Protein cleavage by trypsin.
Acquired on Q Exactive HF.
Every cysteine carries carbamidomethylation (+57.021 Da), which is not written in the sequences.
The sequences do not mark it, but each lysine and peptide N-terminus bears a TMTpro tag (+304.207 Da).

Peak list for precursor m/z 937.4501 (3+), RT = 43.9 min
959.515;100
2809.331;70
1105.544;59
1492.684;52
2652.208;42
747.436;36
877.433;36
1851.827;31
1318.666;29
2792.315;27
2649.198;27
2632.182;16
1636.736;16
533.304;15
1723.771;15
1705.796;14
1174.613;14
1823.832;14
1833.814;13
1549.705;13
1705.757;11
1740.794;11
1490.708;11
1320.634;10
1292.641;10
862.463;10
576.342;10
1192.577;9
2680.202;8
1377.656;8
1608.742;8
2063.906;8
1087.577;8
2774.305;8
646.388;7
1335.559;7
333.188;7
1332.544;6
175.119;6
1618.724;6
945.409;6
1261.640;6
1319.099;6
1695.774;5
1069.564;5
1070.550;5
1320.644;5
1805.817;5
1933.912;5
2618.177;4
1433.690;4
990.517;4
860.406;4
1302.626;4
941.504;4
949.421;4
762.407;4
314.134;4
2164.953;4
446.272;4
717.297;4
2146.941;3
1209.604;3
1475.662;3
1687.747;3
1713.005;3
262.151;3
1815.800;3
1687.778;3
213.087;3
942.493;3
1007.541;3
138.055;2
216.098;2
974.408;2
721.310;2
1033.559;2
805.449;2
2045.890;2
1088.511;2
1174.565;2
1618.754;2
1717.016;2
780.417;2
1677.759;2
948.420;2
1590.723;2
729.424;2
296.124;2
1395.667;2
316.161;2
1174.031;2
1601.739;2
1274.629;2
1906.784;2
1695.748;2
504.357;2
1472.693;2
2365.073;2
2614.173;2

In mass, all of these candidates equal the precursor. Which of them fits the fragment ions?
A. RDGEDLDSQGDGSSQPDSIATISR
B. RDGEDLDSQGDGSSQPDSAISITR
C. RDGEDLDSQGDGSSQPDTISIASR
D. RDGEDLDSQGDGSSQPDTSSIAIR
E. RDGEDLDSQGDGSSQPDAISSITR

C
Matching the b and y ions to the spectrum gives 28 for A, 27 for B, 34 for C, 29 for D and 27 for E.

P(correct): 99%
Ions assigned:
959.515	y9
1105.544	b7
1492.684	b11
747.436	y7
877.433	b5
1851.827	b15
1318.666	y13
1636.736	b13
533.304	y5
1723.771	b14
1705.796	y17
1174.613	y11
1823.832	a15
1833.814	b15-H2O
1549.705	b12
1705.757	b14-H2O
1490.708	y15
1320.634	b9
1292.641	a9
862.463	y8
576.342	b2
1192.577	b8
1377.656	b10
1608.742	a13
2063.906	b17
1087.577	y10
646.388	y6
333.188	y3
175.119	y1
1618.724	b13-H2O
1261.640	y12
1695.774	a14
1069.564	y10-H2O
1070.550	y10-NH3
1933.912	y19
1433.690	y14
990.517	b6
860.406	b5-NH3
1302.626	b9-H2O
941.504	y9-H2O
762.407	b4
314.134	int. PDT
2164.953	b18
446.272	y4
2146.941	b18-H2O
1475.662	b11-NH3
262.151	y2
1687.778	y17-H2O
213.087	int. PD
942.493	y9-NH3
216.098	int. SQ
2045.890	b17-H2O
1088.511	b7-NH3
1174.565	b8-H2O
1618.754	y16
729.424	y7-H2O
296.124	int. PDT-H2O
316.161	y3-NH3
1174.031	b20-H2O++
1601.739	y16-NH3
1472.693	y15-H2O
2365.073	b20